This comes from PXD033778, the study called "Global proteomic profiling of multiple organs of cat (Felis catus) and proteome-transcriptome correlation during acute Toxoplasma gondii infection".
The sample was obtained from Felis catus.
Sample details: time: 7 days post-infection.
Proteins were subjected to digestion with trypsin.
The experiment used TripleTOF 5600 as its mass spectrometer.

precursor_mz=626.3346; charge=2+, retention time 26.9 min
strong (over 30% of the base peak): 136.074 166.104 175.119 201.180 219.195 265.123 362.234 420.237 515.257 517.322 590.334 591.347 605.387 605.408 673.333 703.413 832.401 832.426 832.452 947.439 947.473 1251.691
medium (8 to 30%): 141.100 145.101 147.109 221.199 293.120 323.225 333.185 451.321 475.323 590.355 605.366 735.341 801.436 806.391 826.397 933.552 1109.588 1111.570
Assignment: [iTRAQ8plex]-DWEAIASR
Conf.: near certain, 98%
Also possible: none
Molecular formula: C48[13C]7H86N15[15N]O17
Explained intensity: 15%
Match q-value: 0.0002
Protein: YLPM1-like spectrin repeat domain-containing protein (YLPM1, A0ABI8AD03)
Position in protein: 2073-2080
Residues the ladder does not order: W2-A4, A6-S7
Fragment annotation: y1 (175.12); y3 (333.19); b1 (420.24); b4 (806.39); y7 (832.43)